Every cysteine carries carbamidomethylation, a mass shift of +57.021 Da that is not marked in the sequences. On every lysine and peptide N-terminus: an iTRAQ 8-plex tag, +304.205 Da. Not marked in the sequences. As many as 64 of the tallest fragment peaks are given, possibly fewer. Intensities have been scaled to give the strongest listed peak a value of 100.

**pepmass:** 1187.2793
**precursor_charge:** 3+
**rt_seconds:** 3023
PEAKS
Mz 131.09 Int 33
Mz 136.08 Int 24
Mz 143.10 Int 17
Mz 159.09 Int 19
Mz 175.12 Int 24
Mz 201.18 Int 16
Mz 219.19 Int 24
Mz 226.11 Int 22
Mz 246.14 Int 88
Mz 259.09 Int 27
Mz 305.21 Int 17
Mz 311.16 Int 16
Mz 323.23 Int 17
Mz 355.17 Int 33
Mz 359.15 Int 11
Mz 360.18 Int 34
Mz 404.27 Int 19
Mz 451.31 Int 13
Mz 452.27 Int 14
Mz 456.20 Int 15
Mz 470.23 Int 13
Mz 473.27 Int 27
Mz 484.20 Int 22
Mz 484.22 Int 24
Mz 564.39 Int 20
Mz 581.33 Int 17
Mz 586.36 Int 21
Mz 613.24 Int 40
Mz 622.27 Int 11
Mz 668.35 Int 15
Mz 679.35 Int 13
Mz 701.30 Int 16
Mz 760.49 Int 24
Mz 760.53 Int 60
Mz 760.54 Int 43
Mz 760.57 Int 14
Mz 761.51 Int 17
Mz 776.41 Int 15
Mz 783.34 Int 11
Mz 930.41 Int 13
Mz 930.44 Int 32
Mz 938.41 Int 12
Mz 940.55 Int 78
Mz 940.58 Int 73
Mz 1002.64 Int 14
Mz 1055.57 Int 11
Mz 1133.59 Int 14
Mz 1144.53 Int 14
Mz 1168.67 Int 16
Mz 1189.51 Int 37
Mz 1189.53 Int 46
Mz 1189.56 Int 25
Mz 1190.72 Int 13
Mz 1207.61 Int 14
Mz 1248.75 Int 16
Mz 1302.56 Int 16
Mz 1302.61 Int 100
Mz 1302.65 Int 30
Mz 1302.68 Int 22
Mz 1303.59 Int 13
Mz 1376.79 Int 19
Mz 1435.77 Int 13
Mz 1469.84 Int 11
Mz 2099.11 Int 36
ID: FESFDSGDLPQEEEVAEVGTSEIPVLK (0.90)
Mods: only the fixed ones
Calculated mass: 3558.8079 Da
Error: +2.3 ppm
Observed mass: 3558.816 Da
Residues the ladder does not order: F4-D5, S6-D8, P10-G19, T20-S21, E22-I23, P24-V25
Assigned peaks:
y(1): 451.31
b(1): 452.27
y(2): 564.39
b(2): 581.33
b(3): 668.35
y(4): 760.53
b(5): 930.44
y(6): 1002.64
b(8): 1189.53
y(8): 1190.72
b(9): 1302.61

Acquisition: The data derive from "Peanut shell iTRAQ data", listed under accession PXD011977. Derived from Arachis hypogaea. Recorded for this sample: run type: fraction series; material: shell; extract: high-pH reversed-phase peptide fraction; itraq channels: mixed treatment conditions. The protease here was trypsin. Instrument | TripleTOF 5600.